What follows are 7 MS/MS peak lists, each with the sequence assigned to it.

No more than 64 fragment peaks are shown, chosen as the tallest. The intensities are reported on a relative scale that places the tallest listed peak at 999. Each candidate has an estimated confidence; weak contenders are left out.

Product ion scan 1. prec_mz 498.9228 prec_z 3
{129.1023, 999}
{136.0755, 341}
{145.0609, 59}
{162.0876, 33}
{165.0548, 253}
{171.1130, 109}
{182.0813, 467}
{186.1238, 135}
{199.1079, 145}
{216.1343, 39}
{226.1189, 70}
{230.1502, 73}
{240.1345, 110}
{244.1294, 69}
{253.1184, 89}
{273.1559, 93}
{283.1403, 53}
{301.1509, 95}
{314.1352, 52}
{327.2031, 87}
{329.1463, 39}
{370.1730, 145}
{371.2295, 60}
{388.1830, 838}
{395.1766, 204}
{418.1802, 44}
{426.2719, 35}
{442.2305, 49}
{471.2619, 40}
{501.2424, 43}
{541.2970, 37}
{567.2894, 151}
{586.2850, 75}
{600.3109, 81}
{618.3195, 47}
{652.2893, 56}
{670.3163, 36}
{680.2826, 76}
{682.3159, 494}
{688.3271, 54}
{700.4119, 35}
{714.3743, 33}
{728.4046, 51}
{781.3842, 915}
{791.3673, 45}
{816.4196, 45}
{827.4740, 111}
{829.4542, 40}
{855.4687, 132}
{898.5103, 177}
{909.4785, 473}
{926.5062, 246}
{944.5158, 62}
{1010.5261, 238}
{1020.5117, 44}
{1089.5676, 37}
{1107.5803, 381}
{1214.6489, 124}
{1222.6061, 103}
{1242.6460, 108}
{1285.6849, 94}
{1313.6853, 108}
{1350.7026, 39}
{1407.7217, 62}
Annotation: 182.0813 -> y1, 253.1184 -> y2, 567.2894 -> y5, 682.3159 -> y6, 781.3842 -> y7, 909.4785 -> y8, 1010.5261 -> y9, 1107.5803 -> y10, 1222.6061 -> y11, 1350.7026 -> y12, 1407.7217 -> y13, 145.0609 -> b2, 273.1559 -> b3, 388.1830 -> b4, 586.2850 -> b6, 714.3743 -> b7, 1242.6460 -> b12, 1313.6853 -> b13, 1089.5676 -> y10-H2O, 370.1730 -> b4-H2O, 1214.6489 -> a12, 1285.6849 -> a13, 171.1130 -> internal-PT-CO, 186.1238 -> internal-GK, 199.1079 -> internal-PT, 216.1343 -> internal-KD-CO, 230.1502 -> internal-TK, 244.1294 -> internal-KD, 301.1509 -> internal-GKD, 314.1352 -> internal-DPT, 327.2031 -> internal-PTK, 426.2719 -> internal-PTKV, 442.2305 -> internal-KDPT, 541.2970 -> internal-PTKVD, 136.0755 -> immonium Y
Proposed sequence: SGKDPTKVDRSAAY
Confidence: 0.99
Alternative assignments: none close
Theoretical neutral mass: 1493.7474 Da
Share of listed intensity explained: 66%

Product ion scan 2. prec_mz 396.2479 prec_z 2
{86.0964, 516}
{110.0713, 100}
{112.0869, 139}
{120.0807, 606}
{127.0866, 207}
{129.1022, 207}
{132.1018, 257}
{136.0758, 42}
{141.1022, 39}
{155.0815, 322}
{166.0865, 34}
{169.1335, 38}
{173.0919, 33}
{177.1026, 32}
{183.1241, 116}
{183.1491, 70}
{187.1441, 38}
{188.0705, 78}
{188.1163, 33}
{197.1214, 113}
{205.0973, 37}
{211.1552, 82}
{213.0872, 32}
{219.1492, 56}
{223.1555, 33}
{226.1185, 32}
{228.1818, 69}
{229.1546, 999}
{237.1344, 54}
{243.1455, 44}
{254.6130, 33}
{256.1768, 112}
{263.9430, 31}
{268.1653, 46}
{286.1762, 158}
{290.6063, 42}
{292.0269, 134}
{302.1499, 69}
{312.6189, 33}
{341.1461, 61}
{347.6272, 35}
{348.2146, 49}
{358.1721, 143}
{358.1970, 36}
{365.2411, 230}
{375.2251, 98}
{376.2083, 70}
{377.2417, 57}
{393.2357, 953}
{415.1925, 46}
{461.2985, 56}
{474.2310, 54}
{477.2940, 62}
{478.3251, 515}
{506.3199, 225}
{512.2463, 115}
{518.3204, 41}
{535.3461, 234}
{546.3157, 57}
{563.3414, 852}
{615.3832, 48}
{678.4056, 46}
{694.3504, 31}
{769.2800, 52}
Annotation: 132.1018 -> y1, 229.1546 -> y2, 286.1762 -> y3, 256.1768 -> b2, 393.2357 -> b3, 506.3199 -> b4, 563.3414 -> b5, 268.1653 -> y3-H2O, 375.2251 -> b3-H2O, 376.2083 -> b3-NH3, 546.3157 -> b5-NH3, 228.1818 -> a2, 365.2411 -> a3, 478.3251 -> a4, 535.3461 -> a5, 127.0866 -> internal-GP-CO, 155.0815 -> internal-GP, 237.1344 -> internal-VH, 86.0964 -> immonium L/I, 110.0713 -> immonium H, 112.0869 -> immonium R-NH3
Proposed sequence: RVHLGPL
Confidence: 0.98
Alternative assignments: none close
Theoretical neutral mass: 790.4814 Da
Share of listed intensity explained: 67%
Source protein: AFG3-like protein spg-7 (spg-7, Q9N3T5)
Residues: 475-481

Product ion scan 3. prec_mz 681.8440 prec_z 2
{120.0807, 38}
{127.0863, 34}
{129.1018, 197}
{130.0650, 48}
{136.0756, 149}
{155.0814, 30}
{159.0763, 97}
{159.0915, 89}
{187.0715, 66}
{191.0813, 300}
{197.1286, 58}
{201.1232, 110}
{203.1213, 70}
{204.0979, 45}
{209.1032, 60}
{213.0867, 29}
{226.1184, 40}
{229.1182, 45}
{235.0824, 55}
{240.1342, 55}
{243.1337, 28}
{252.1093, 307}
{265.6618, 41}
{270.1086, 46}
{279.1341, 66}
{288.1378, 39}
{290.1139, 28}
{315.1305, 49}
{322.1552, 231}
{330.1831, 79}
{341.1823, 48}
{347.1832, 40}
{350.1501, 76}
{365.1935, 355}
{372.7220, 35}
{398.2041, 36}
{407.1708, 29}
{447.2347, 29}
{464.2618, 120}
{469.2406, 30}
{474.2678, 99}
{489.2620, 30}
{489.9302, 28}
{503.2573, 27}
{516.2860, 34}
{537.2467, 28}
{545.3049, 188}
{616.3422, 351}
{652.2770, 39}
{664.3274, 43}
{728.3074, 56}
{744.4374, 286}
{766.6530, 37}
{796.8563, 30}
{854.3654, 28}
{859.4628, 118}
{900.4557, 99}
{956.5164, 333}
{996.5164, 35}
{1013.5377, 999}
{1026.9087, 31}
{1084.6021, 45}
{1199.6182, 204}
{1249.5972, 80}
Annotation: 474.2678 -> y4, 545.3049 -> y5, 616.3422 -> y6, 744.4374 -> y7, 372.7220 -> y7(2+), 859.4628 -> y8, 956.5164 -> y9, 1013.5377 -> y10, 1199.6182 -> y11, 350.1501 -> b2, 407.1708 -> b3, 243.1337 -> y2-H2O, 996.5164 -> y10-NH3, 322.1552 -> a2, 127.0863 -> internal-GP-CO, 155.0814 -> internal-GP, 213.0867 -> internal-PD, 270.1086 -> internal-GPD, 341.1823 -> internal-PDK, 398.2041 -> internal-GPDK, 136.0756 -> immonium Y, 159.0915 -> immonium W
Proposed sequence: YWGPDKAAGREL
Confidence: 0.99
Alternative assignments: none close
Theoretical neutral mass: 1361.6728 Da
Share of listed intensity explained: 53%
Source protein: Cytochrome c oxidase subunit 4 (cox-4, Q9U329)
Residues: 24-35

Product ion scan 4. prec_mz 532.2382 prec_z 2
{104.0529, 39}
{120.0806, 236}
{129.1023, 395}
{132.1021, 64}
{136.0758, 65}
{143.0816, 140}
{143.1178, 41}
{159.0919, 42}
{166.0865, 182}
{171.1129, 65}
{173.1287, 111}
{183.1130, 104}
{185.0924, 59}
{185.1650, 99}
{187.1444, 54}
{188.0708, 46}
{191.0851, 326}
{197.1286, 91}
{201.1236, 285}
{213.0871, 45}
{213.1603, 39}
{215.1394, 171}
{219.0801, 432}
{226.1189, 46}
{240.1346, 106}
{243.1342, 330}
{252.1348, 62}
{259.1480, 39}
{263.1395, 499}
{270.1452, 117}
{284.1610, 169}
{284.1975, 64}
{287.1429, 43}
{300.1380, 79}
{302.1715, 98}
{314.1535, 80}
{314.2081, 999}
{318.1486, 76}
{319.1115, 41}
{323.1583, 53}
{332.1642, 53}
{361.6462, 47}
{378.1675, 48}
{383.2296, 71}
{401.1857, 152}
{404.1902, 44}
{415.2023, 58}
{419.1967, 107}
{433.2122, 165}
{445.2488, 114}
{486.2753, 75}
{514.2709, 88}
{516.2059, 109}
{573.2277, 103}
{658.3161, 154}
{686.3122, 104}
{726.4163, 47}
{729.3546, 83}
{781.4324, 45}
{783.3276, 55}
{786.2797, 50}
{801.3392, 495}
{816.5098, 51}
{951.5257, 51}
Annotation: 166.0865 -> y1, 263.1395 -> y2, 378.1675 -> y3, 516.2059 -> b4, 573.2277 -> b5, 686.3122 -> b6, 801.3392 -> b7, 783.3276 -> b7-H2O, 658.3161 -> a6, 120.0806 -> immonium F
Proposed sequence: ERDDGIDPF
Confidence: 0.99
Alternative assignments: none close
Theoretical neutral mass: 1062.4618 Da
Share of listed intensity explained: 24%
Source protein: WD_REPEATS_REGION domain-containing protein (npp-23, Q17872)
Residues: 67-75

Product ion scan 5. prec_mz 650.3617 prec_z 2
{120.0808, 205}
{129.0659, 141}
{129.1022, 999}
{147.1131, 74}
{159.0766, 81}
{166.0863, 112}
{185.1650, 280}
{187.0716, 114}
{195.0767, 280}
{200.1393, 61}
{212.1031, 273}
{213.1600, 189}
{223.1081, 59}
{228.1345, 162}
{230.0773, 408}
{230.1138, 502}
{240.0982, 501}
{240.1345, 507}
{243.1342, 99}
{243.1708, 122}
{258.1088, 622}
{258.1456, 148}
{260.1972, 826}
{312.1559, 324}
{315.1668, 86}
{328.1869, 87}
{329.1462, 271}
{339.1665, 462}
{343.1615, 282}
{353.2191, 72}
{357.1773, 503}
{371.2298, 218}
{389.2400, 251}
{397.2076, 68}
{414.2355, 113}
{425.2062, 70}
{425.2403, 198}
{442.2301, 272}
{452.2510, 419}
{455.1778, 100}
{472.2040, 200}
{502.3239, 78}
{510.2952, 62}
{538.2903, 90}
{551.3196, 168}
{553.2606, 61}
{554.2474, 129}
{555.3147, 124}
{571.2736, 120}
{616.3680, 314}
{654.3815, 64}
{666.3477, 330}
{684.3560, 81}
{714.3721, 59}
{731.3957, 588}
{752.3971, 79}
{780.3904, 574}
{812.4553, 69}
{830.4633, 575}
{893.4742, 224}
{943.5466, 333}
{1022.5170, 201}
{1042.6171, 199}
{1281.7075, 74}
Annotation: 260.1972 -> y2, 389.2400 -> y3, 502.3239 -> y4, 616.3680 -> y5, 731.3957 -> y6, 830.4633 -> y7, 943.5466 -> y8, 1042.6171 -> y9, 258.1088 -> b2, 357.1773 -> b3, 684.3560 -> b6, 243.1708 -> y2-NH3, 371.2298 -> y3-H2O, 714.3721 -> y6-NH3, 812.4553 -> y7-H2O, 240.0982 -> b2-H2O, 339.1665 -> b3-H2O, 452.2510 -> b4-H2O, 551.3196 -> b5-H2O, 666.3477 -> b6-H2O, 780.3904 -> b7-H2O, 893.4742 -> b8-H2O, 1022.5170 -> b9-H2O, 230.1138 -> a2, 185.1650 -> internal-VL-CO, 200.1393 -> internal-NL-CO, 213.1600 -> internal-VL, 228.1345 -> internal-NL, 230.0773 -> internal-DN, 240.1345 -> internal-EK-H2O, 243.1342 -> internal-LE, 258.1456 -> internal-EK, 328.1869 -> internal-LVD, 329.1462 -> internal-VDN, 343.1615 -> internal-DNL, 442.2301 -> internal-LVDN, 472.2040 -> internal-DNLE
Proposed sequence: QEVLVDNLEKL
Confidence: 0.99
Alternative assignments: none close
Theoretical neutral mass: 1298.7082 Da
Share of listed intensity explained: 73%
Source protein: Protein LSM14 homolog car-1 (car-1, Q9XW17)
Residues: 200-210

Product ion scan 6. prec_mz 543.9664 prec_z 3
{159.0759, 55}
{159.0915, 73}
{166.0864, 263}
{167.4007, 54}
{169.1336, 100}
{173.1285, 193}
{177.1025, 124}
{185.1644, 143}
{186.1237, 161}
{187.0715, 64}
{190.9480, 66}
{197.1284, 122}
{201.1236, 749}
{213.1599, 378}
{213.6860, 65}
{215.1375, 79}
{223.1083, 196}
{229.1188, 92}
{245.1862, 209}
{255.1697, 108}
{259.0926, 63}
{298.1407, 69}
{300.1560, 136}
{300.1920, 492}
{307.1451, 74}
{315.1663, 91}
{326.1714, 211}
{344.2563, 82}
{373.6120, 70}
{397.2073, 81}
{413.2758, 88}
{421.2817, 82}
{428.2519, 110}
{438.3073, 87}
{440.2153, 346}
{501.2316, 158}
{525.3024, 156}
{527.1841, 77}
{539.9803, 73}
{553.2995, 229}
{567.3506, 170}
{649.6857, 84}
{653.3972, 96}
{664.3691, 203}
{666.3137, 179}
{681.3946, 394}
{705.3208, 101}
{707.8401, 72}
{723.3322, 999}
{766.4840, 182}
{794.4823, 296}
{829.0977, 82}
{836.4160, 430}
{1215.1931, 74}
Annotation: 166.0864 -> y1, 223.1083 -> y2, 666.3137 -> y6, 723.3322 -> y7, 836.4160 -> y8, 438.3073 -> b4, 567.3506 -> b5, 681.3946 -> b6, 794.4823 -> b7, 705.3208 -> y7-H2O, 421.2817 -> b4-NH3, 664.3691 -> b6-NH3, 653.3972 -> a6, 766.4840 -> a7, 315.1663 -> internal-GKE, 326.1714 -> internal-PVE, 428.2519 -> internal-LGKE, 440.2153 -> internal-PVEN, 553.2995 -> internal-PVENL
Proposed sequence: KIPVENLLGKEGEGF
Confidence: 0.99
Alternative assignments: none close
Theoretical neutral mass: 1628.8774 Da
Share of listed intensity explained: 49%
Source protein: Very long-chain specific acyl-CoA dehydrogenase, mitochondrial (acdh-12, Q19057)
Residues: 284-298

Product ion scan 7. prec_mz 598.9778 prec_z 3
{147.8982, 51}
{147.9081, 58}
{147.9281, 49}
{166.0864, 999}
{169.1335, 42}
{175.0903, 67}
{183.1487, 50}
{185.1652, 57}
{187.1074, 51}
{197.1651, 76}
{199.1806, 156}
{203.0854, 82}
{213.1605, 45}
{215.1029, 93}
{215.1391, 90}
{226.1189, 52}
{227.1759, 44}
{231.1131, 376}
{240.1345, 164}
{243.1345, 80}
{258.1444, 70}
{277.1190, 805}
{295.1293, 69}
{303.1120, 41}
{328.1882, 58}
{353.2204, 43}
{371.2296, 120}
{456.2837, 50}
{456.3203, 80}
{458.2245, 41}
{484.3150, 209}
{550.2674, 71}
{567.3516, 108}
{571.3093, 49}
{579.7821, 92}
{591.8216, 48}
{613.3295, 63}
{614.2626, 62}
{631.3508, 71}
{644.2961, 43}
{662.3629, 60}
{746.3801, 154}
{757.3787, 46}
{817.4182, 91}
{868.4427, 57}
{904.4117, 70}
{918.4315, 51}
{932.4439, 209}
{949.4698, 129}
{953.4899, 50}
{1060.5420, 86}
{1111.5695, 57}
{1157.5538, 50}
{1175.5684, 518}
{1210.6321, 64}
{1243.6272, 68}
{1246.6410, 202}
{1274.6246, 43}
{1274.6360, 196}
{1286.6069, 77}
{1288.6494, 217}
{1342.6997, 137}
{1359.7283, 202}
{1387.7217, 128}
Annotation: 166.0864 -> y1, 295.1293 -> y2, 258.1444 -> b2, 371.2296 -> b3, 484.3150 -> b4, 631.3508 -> b5, 746.3801 -> b6, 817.4182 -> b7, 932.4439 -> b8, 1060.5420 -> b9, 1175.5684 -> b10, 1274.6246 -> b11, 1387.7217 -> b12, 277.1190 -> y2-H2O, 240.1345 -> b2-H2O, 353.2204 -> b3-H2O, 567.3516 -> b5-CH4SO, 868.4427 -> b8-CH4SO, 1111.5695 -> b10-CH4SO, 1157.5538 -> b10-H2O, 579.7821 -> b10-NH3(2+), 1210.6321 -> b11-CH4SO, 456.3203 -> a4, 1246.6410 -> a11, 1359.7283 -> a12, 185.1652 -> internal-VL-CO, 187.1074 -> internal-DV-CO, 199.1806 -> internal-LI-CO, 213.1605 -> internal-VL, 215.1029 -> internal-DV, 215.1391 -> internal-EL-CO, 227.1759 -> internal-LI, 243.1345 -> internal-EL, 328.1882 -> internal-DVL, 456.2837 -> internal-KDVL, 458.2245 -> internal-DKDV
Proposed sequence: KELIM[Oxidation]DADKDVLIEF
Confidence: 0.99
Alternative assignments: none close
Theoretical neutral mass: 1793.9121 Da
Share of listed intensity explained: 70%
Source protein: Protein disulfide-isomerase (pdi-3, G5ED07)
Residues: 373-387

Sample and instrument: Biological source: Caenorhabditis elegans. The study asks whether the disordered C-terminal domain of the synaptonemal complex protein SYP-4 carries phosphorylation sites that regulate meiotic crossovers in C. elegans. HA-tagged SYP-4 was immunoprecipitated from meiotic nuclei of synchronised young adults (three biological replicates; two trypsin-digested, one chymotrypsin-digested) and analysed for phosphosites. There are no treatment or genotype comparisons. Enzymatic digestion was performed using chymotrypsin.